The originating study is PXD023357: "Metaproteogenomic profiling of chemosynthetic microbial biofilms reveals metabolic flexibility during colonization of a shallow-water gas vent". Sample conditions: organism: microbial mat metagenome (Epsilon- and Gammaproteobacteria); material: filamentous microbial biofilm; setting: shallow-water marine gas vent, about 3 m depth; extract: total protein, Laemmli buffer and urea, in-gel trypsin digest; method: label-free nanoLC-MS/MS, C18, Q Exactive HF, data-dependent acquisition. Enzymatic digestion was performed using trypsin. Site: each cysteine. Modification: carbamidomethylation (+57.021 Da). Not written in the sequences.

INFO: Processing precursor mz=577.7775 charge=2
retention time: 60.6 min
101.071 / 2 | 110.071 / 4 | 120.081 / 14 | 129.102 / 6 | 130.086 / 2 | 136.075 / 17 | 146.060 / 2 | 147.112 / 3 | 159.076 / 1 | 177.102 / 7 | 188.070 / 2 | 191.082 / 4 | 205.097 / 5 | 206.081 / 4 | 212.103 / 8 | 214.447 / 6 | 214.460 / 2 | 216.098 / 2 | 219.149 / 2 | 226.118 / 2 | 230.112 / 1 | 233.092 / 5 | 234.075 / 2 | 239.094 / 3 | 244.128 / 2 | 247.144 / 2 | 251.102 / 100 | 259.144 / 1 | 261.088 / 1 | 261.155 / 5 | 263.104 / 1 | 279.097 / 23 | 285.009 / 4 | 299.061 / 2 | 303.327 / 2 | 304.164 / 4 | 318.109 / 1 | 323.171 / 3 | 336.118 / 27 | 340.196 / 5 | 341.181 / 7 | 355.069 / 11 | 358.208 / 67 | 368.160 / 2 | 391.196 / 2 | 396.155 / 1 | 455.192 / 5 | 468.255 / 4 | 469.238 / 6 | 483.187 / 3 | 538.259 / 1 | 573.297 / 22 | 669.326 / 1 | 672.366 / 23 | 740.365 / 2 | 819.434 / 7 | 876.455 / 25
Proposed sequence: DYGFVSQPNK
Probability correct: 99%
Modifications: none; Elemental formula: C52H75N13O17; Monoisotopic mass: 1153.5404 Da; Backbone bonds with an ion: 7 of 9; Residues whose order the peaks leave open: D1-Y2, S6-Q7
Identified fragments: 101.071 = Q immonium, 120.081 = F immonium, 129.102 = y1-H2O, 130.086 = y1-NH3, 136.075 = Y immonium, 147.112 = y1, 177.102 = internal GF-CO, 205.097 = internal GF, 212.103 = internal PN, 216.098 = internal SQ, 219.149 = internal FV-CO, 226.118 = internal QP, 244.128 = y2-NH3, 247.144 = internal FV, 251.102 = a2, 261.088 = b2-H2O, 261.155 = y2, 279.097 = b2, 304.164 = internal GFV, 318.109 = b3-H2O, 336.118 = b3, 340.196 = y3-H2O, 341.181 = y3-NH3, 358.208 = y3, 368.160 = internal YGF, 391.196 = internal GFVS, 455.192 = a4, 468.255 = y4-H2O, 469.238 = y4-NH3, 483.187 = b4, 573.297 = y5, 672.366 = y6, 819.434 = y7, 876.455 = y8